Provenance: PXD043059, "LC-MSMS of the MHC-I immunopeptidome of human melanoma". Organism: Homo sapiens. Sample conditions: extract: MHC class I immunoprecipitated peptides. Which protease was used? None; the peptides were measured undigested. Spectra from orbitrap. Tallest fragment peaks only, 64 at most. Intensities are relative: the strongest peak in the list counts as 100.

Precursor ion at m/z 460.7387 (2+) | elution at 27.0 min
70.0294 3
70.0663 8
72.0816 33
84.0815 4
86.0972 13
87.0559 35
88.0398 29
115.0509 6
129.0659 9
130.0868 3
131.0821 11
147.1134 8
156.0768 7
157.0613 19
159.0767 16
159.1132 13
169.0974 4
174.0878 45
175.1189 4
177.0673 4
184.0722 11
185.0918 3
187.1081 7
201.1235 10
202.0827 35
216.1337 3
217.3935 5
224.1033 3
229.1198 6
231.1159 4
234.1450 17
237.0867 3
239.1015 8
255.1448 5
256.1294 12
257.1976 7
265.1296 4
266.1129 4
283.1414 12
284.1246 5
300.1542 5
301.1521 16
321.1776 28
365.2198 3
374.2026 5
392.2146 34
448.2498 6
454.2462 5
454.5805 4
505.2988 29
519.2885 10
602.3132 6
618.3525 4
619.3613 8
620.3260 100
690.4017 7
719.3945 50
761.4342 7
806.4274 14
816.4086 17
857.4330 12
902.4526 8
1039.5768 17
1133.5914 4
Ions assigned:
* 620.3260 = y6
* 719.3945 = y7
* 174.0878 = a2
* 87.0559 = a1
* 202.0827 = b2
* 392.2146 = y4
* 72.0816 = imm(V)
* 88.0398 = imm(D)
* 505.2988 = y5
* 321.1776 = y3
* 234.1450 = y2
* 301.1521 = b3
* 159.0767 = int. AS
* 806.4274 = y8
* 86.0972 = imm(L/I)
* 159.1132 = int. SV-CO
* 283.1414 = b3-H2O
* 131.0821 = int. AS-CO
* 184.0722 = b2-H2O
* 201.1235 = int. DI-CO
* 147.1134 = y1
* 187.1081 = int. SV
* 229.1198 = int. DI
* 602.3132 = y6-H2O
* 374.2026 = y4-H2O
* 284.1246 = b3-NH3
* 300.1542 = int. DIA
* 169.0974 = int. SV-H2O
* 84.0815 = imm(K-NH3)
* 216.1337 = y2-H2O
* 130.0868 = y1-NH3
Peptide: NSVDIASSK (99%)
PTMs: none
Chemical formula: C37H65N11O16
Bonds covered: 8 of 8
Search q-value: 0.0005
Protein: Selenocysteine insertion sequence-binding protein 2-like (SECISBP2L, Q93073)
Residues: 549-557
Protein's organism: Homo sapiens
Measured neutral mass: 919.463 Da
Order not fixed by the main ion series: none